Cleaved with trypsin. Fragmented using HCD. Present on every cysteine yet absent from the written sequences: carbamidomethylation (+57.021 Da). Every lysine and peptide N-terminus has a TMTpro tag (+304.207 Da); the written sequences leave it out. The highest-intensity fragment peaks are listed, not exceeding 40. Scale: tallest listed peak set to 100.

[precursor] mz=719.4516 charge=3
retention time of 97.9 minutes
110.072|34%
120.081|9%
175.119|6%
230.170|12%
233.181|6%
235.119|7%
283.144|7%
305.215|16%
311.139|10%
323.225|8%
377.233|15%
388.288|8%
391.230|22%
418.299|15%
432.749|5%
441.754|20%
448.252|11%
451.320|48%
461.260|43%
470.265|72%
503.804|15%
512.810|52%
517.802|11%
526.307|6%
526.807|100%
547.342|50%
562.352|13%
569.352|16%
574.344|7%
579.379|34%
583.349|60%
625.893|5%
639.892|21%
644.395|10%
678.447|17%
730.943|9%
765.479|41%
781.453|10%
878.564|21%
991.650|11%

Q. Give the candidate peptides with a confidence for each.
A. IEPHTGLLLLSVQK [99%]

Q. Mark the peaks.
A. 526.81 b7^2+ | 470.27 b6^2+ | 583.35 b8^2+ | 547.34 b2 | 451.32 y1 | 461.26 b6-H2O^2+ | 765.48 y4 | 579.38 y2 | 110.07 imm(H) | 391.23 b4^2+ | 639.89 b9^2+ | 878.56 y5 | 441.75 b5^2+ | 678.45 y3 | 305.22 whole tag | 418.30 b1 | 562.35 y2-NH3 | 991.65 y6 | 517.80 b7-H2O^2+ | 644.40 b3 | 781.45 b4 | 730.94 b11-H2O^2+ | 574.34 b8-H2O^2+ | 235.12 internal PH | 432.75 b5-H2O^2+

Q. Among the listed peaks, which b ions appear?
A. b1, b2, b3, b4, b5, b6, b7, b8 and b9.

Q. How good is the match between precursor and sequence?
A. From the calculated m/z, 719.4481, an error of +4.8 ppm follows.